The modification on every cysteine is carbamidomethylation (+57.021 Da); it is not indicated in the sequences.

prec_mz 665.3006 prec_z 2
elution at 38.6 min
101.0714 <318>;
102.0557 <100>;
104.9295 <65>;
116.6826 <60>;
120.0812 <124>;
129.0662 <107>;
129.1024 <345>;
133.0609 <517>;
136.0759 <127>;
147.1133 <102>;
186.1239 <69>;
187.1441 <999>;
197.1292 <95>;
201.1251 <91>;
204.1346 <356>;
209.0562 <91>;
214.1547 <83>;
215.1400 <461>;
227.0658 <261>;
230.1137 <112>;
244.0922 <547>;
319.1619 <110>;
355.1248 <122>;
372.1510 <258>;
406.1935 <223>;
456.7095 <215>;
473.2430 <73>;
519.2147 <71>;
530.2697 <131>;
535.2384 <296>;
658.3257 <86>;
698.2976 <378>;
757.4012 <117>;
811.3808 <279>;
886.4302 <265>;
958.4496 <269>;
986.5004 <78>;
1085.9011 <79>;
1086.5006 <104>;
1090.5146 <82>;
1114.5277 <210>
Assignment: DQQFLYESDGK
Reliability: almost certain
Modified residues: none; Elemental formula: C58H84N14O22; Precursor mass error: -1.4 ppm; Explained intensity: 53%; Bond coverage: 9 of 10; Protein match: Elongation factor P (efp, A1B5N3); Location: 71-81; Species: Paracoccus denitrificans; Precursor neutral mass: 1328.587 Da; Residues whose order the peaks leave open: D1-Q2
Labelled peaks: immonium Q = 101.0714; immonium E = 102.0557; immonium F = 120.0812; y1-H2O = 129.1024; immonium Y = 136.0759; y1 = 147.1133; y2-H2O = 186.1239; y2 = 204.1346; b2-NH3 = 227.0658; b2 = 244.0922; y3 = 319.1619; b3-NH3 = 355.1248; b3 = 372.1510; y4 = 406.1935; b4 = 519.2147; y5 = 535.2384; y6 = 698.2976; y7 = 811.3808; y8 = 958.4496; y9 = 1086.5006
Probably mixed in: TLEVEVQGPGSGR, charge 2, m/z 664.84; its peaks: b2 = 215.1400; y5 = 473.2430; y6 = 530.2697; y7 = 658.3257; y9 = 886.4302

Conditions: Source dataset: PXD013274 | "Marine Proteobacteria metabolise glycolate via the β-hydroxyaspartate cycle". Derived from Paracoccus denitrificans PD1222. Sample details: strain: PD1222; material: cells; time: mid-exponential phase; extract: SDS lysate, tryptic peptides (SP3). Digestion protease: trypsin. Recorded on Q Exactive.